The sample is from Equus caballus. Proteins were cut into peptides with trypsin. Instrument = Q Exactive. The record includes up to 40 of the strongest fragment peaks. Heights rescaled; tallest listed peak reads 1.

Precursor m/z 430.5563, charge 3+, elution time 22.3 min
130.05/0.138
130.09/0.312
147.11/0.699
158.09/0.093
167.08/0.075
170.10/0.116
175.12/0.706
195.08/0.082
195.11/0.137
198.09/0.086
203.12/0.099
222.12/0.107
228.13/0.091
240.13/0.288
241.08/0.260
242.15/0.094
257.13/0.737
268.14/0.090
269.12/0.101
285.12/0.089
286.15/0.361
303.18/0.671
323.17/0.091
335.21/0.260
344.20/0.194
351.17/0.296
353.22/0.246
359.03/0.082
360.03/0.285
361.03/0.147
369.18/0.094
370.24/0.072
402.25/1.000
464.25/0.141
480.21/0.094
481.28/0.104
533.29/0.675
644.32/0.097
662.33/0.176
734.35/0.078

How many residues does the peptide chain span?
The peptide has 10 residues.

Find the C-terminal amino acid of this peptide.
R = arginine.

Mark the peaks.
y1 +R	175.12
y2 +Q	303.18
y3 +V	402.25
y4 +M	533.29
y5 +E	662.33
y1-NH3	158.09
y2-NH3	286.15
y5-H2O	644.32
b2-H2O	240.13
b3-H2O	353.22
b4-H2O	481.28
internal-VQ	228.13
internal-LQ	242.15
internal-KLQ	370.24

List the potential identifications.
EKLQEEMVQR
Probability: 0.99
Alternatives: none close

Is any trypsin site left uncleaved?
Yes; the enzyme missed 1, after K2.